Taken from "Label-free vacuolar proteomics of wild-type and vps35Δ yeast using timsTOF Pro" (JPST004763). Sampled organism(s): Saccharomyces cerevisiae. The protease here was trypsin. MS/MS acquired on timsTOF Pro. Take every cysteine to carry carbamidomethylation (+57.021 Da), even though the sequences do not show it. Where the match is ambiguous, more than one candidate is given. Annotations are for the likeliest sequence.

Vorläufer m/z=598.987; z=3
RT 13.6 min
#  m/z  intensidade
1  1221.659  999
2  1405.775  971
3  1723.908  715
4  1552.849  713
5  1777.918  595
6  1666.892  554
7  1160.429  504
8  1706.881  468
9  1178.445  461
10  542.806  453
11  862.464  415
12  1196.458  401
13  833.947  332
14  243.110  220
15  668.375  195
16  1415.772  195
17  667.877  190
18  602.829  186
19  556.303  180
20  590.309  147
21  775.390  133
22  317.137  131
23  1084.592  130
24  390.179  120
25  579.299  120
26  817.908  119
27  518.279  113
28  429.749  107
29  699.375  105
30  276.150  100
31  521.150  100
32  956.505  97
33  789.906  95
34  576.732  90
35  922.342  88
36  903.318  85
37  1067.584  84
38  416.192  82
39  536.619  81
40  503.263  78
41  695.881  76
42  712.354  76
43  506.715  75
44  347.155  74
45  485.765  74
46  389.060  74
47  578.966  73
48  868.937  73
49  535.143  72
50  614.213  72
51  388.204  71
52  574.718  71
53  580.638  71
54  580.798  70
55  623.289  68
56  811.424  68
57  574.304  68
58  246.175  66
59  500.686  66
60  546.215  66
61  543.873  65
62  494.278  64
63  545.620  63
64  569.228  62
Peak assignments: y7^2 at 429.749, y8^2 at 494.278, y9 at 1084.592, y9^2 at 542.806, y10 at 1221.659, y11^2 at 667.877, y12 at 1405.775, y13 at 1552.849, y14 at 1666.892, y14^2 at 833.947, y14^3 at 556.303, y15 at 1723.908, y15^2 at 862.464, b3 at 243.110, b4 at 390.179, b6 at 574.304, b14^2 at 775.390, y8-NH3^2 at 485.765, y9-NH3 at 1067.584, y10-NH3^2 at 602.829, y15-NH3 at 1706.881, y11^2 M+1 at 668.375
Sequence: AGNFALHPEVVREEVK
Certainty: 99%
Modified residues: none; Molecular formula: C80H127N23O24; Calculated mass: 1793.9424 Da; Explained intensity: 58%; Cleavages seen: 10 of 15; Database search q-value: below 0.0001